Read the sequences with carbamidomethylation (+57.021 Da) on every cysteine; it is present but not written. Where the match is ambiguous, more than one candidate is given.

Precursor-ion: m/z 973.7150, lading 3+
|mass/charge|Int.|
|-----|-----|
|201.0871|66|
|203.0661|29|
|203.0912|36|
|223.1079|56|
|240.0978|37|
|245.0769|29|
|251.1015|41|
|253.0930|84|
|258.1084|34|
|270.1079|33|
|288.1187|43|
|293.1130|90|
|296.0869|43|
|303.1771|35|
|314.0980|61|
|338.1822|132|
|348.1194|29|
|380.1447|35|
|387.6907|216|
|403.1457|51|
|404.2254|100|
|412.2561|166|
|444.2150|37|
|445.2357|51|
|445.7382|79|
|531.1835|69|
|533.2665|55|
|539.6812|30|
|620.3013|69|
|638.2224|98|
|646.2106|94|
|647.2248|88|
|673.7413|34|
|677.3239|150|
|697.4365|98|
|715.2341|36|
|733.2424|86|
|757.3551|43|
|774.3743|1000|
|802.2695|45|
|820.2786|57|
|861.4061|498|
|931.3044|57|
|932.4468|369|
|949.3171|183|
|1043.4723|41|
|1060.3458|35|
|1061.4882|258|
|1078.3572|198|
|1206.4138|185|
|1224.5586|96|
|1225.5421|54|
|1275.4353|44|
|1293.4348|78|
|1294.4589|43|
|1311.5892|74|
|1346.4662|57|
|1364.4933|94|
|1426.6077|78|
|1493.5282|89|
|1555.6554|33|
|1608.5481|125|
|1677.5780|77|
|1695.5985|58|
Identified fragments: 201.0871 AE internal, 203.0661 DS internal, 223.1079 SY-CO internal, 240.0978 EQ-H2O internal, 245.0769 ED internal, 251.1015 SY internal, 253.0930 b2, 258.1084 EQ internal, 270.1079 SAE-H2O internal, 288.1187 SAE internal, 293.1130 YE internal, 303.1771 y2, 380.1447 SYE internal, 387.6907 y7^2, 403.1457 SAED internal, 404.2254 y3, 531.1835 b4, 533.2665 y4, 539.6812 b9^2, 620.3013 y5, 638.2224 b11-H2O^2, 646.2106 b5, 647.2248 b11^2, 673.7413 b12-H2O^2, 677.3239 y6, 715.2341 b6-H2O, 733.2424 b6, 757.3551 y7-NH3, 774.3743 y7, 802.2695 b7-H2O, 820.2786 b7, 861.4061 y8, 931.3044 b8-H2O, 932.4468 y9, 949.3171 b8, 1043.4723 y10-H2O, 1060.3458 b9-H2O, 1061.4882 y10, 1078.3572 b9, 1206.4138 b10, 1224.5586 y11, 1275.4353 b11-H2O, 1293.4348 b11, 1311.5892 y12, 1346.4662 b12-H2O, 1364.4933 b12, 1426.6077 y13, 1493.5282 b13, 1555.6554 y14, 1608.5481 b14, 1677.5780 b15-H2O, 1695.5985 b15
Likeliest peptide: HDYDDSSEEQSAEDSYEASPGSETQR [high, 99%]
PTMs: none
Molecular formula: C116H167N33O56
Calculated mass: 2918.1234 Da
Error: -0.1 ppm
Explained intensity: 87%
Backbone bonds with an ion: 22 of 25
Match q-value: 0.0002
Protein match: RNA-binding protein 10 (RBM10, P98175)
Location: 55-80
Residues whose order the peaks leave open: H1-D2, Y3-D4, Q25-R26

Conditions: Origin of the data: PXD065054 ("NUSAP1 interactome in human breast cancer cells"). Sample from Homo sapiens. Sample conditions: strain: MDA-MB-231; material: cell lysate; genotype: stable Flag-NUSAP1 expression; health: triple-negative breast cancer; treatment: MG132; dose: 10 µM; time: 6 h; extract: anti-Flag immunoprecipitation. enzyme=trypsin. The fragmentation method was HCD, and the measurements were made on Q Exactive HF.